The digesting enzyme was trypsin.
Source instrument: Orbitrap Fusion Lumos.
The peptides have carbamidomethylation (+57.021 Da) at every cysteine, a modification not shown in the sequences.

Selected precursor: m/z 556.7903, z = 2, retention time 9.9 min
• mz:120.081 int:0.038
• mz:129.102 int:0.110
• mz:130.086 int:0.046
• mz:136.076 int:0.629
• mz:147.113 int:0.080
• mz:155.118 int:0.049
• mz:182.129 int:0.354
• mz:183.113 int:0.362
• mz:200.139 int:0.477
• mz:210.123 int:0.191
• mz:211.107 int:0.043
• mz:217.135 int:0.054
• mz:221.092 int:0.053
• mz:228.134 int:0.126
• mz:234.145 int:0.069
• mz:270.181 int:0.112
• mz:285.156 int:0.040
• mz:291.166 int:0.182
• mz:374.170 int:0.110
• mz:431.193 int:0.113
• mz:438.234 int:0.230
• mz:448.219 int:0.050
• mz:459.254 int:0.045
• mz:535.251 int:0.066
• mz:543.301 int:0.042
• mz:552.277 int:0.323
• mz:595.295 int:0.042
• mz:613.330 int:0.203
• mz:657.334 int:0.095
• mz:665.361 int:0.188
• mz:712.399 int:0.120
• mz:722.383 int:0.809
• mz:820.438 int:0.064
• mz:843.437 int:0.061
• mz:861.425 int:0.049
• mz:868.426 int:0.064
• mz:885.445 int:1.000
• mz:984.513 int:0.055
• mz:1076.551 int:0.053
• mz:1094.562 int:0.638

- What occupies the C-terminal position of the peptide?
  It is lysine (K).

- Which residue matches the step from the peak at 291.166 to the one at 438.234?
  The residue matching the gap of 147.068 is phenylalanine (F), residue mass 147.068.

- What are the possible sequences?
  QVYGLNFGSK, probability 99%

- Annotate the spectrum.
  885.445 y8; 722.383 y7; 136.076 immonium Y; 200.139 a2; 552.277 y5; 438.234 y4; 210.123 b2-H2O; 665.361 y6; 291.166 y3; 228.134 b2; 431.193 b4-NH3; 129.102 y1-H2O; 374.170 b3-NH3; 657.334 b6-H2O; 147.113 y1; 234.145 y2; 535.251 y5-NH3; 868.426 y8-NH3; 984.513 y9; 221.092 internal-YG; 448.219 b4; 861.425 b8-H2O; 130.086 y1-NH3; 211.107 b2-NH3; 285.156 internal-GLN; 120.081 immonium F

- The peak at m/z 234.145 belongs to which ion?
  The peak at m/z 234.145 comes from y2, that is, the last 2 residues (SK), charge 1+.